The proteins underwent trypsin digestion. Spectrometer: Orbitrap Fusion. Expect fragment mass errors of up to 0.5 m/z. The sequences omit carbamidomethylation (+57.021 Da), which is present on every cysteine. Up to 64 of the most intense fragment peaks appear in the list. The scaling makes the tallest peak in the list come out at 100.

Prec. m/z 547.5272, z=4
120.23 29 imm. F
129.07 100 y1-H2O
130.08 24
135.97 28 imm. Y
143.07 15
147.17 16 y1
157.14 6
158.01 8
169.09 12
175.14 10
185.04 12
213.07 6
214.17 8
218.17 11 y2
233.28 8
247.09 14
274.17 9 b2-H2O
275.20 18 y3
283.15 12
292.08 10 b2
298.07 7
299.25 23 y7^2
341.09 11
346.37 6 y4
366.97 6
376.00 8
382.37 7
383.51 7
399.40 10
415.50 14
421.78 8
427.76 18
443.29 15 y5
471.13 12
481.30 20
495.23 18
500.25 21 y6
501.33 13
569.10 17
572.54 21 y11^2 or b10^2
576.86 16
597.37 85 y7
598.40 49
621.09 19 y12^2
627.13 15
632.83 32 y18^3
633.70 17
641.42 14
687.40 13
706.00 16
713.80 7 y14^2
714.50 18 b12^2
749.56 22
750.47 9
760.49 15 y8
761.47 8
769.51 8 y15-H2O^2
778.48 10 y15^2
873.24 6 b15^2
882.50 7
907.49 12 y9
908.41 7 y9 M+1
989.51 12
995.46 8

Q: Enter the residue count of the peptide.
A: It has 20 residues.

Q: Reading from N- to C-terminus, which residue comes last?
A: K, that is, lysine.

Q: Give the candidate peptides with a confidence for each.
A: KYPDKEGEPVHFYPGPAGAK (confidence 99%)

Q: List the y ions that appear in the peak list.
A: y1, y2, y3, y4, y5, y6, y7, y8, y9, y12, y14, y15 and y18.

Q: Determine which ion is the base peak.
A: The peak at m/z 129.07 is y1-H2O: the last residue (K), charge 1+ after loss of water.

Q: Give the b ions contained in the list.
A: b2, b12 and b15.